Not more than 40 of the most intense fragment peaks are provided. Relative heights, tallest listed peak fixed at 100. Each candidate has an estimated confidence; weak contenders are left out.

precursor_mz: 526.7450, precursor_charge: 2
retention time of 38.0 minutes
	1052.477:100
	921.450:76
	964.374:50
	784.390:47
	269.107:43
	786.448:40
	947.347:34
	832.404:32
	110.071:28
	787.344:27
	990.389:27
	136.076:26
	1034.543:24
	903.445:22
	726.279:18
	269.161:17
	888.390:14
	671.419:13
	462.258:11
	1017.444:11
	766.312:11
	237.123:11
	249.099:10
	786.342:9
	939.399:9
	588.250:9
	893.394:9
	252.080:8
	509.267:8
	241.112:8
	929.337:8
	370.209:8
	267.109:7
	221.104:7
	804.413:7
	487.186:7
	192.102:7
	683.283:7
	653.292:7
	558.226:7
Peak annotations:
921.450  y8
784.390  y7
269.107  b2
110.071  imm H
269.161  y2
766.312  b7-H2O
241.112  a2
370.209  y3
683.283  b6
Call: MHDEAVTHL (confidence 99%)
Mods: none | Chemical formula: C44H69N13O15S | Precursor mass error: -0.2 ppm | Explained intensity: 30% | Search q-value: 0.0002 | Source protein: Epididymis-specific alpha-mannosidase (MAN2B2, Q9Y2E5) | Location: 114-122 | Protein's organism: Homo sapiens

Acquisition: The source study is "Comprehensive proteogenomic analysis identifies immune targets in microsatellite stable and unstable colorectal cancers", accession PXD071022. The biological material was derived from Homo sapiens. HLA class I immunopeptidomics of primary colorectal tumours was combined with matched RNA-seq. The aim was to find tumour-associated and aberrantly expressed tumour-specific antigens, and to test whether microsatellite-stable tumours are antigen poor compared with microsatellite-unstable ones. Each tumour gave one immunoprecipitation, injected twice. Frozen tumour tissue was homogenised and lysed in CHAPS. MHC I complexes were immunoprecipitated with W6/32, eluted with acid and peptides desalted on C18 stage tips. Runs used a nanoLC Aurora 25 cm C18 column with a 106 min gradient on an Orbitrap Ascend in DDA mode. Conditions of this sample: material: primary tumor tissue (colon); clinical group: colorectal adenocarcinoma; extract: HLA class I peptides (W6/32 immunoprecipitation). Take into account that no protease digestion was applied to these peptides. Recorded on Orbitrap Ascend.